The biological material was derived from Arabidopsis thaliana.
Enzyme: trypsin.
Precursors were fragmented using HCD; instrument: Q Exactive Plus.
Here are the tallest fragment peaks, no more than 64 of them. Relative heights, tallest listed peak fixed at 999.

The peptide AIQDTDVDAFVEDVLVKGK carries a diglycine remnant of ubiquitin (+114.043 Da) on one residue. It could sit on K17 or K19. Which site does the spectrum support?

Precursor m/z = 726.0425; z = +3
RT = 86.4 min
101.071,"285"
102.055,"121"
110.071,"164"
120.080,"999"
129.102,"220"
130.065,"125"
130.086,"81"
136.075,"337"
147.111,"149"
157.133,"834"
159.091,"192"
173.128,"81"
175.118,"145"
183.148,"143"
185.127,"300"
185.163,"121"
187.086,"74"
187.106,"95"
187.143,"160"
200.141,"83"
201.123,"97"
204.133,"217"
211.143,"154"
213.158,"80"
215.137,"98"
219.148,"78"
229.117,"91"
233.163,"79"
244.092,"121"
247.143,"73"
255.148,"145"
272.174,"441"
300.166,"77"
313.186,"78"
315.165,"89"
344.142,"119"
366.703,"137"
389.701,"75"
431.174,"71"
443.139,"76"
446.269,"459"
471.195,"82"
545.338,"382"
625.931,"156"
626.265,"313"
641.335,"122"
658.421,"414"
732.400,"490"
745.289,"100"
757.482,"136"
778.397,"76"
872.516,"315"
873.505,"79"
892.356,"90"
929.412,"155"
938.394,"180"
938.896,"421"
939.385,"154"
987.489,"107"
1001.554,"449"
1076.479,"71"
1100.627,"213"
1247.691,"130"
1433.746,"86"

The modified residue is K17: AIQDTDVDAFVEDVLVK(+114.04)GK. A fit to y1+ at 147.111 and y2+ at 204.133 is obtained with K17 and not with K19.

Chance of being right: 99%
Fragment assignments:
y1+ +K	147.111
y2+ +G	204.133
y3+ +K(+114.04)	446.269
y4+ +V	545.338
y5+ +L	658.421
y6+ +V	757.482
y7+ +D	872.516
y8+ +E	1001.554
y9+ +V	1100.627
y10+ +F	1247.691
y12+ +DA	1433.746
b2+ +AI	185.127
b3+ +Q	313.186
b9+	929.412
b10+ +F	1076.479
y1-H2O+	129.102
y1-NH3+	130.086
y2-NH3+	187.106
y17-H2O++	987.489
b6-H2O+	626.265
a2+	157.133
internal VL-CO	185.163
internal VE-CO	201.123
internal VL	213.158
internal FV-CO	219.148
internal VE	229.117
internal QD	244.092
internal FV	247.143
internal K(+114.04)G	300.166
internal VED	344.142
internal DTDV	431.174
immonium Q	101.071
immonium E	102.055
immonium F	120.080